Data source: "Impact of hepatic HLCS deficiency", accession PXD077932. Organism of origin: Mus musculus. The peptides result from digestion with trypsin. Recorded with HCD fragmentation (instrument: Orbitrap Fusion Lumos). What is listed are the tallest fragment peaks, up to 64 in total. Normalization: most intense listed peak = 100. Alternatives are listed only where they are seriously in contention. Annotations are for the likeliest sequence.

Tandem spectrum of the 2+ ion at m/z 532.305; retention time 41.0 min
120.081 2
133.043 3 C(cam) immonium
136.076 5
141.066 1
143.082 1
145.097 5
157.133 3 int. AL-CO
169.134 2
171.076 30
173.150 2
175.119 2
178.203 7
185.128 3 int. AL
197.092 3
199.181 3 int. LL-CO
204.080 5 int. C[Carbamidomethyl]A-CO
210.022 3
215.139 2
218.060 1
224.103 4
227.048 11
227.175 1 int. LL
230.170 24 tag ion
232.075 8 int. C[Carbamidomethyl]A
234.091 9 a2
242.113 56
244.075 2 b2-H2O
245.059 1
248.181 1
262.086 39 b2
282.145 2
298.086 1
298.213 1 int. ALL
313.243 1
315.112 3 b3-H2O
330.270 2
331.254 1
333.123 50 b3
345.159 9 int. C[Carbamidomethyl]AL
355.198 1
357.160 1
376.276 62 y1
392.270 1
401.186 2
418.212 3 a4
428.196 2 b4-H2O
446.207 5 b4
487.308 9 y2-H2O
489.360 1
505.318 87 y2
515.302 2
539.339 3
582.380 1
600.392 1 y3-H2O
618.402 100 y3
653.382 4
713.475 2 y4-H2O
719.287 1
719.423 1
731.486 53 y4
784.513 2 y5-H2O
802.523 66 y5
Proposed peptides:
1. TC[Carbamidomethyl]ALLEK[TMT6plex]: 99%
Chemical formula: C43[13C]4H83N10[15N]O14S | Theoretical neutral mass: 1062.5946 Da | Matched intensity: 77% | Bonds covered: 5 of 6 | Protein: Aspartyl/asparaginyl beta-hydroxylase (Asph, Q8BSY0) | Residues: 630-636 | Observed mass: 1062.595 Da